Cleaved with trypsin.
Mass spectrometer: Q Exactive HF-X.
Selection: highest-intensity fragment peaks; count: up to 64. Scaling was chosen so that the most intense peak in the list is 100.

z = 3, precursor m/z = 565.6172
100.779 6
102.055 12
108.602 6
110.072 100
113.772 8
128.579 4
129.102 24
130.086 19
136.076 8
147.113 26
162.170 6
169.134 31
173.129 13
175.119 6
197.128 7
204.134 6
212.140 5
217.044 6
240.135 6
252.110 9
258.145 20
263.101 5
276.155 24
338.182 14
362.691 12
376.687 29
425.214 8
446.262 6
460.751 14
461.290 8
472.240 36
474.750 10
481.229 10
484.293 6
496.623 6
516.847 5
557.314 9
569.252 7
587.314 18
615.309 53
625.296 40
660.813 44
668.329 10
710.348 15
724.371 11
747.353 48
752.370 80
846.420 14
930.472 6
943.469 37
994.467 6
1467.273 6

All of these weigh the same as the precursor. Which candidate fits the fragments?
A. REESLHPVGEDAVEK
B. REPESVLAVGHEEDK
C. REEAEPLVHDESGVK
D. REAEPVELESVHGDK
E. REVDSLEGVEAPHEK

A; REESLHPVGEDAVEK. b and y ions that find a matching peak: 15 for A, 1 for B, 1 for C, 1 for D and 3 for E.

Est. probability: 99%
Fragment assignments: imm. E (102.055); imm. H (110.072); y1-18 (129.102); y1-17 (130.086); y1 (147.113); internal-PV-28 (169.134); internal-PV (197.128); y2-18 (258.145); y2 (276.155); internal-SLH (338.182); b6(2+) (376.687); b7(2+) (425.214); y4 (446.262); y9(2+) (472.240); b8(2+) (474.750); a5 (587.314); b5 (615.309); b11(2+) (625.296); b12(2+) (660.813); b13(2+) (710.348); a6 (724.371); y7 (747.353); b6 (752.370); y8 (846.420); b8-18 (930.472); y9 (943.469)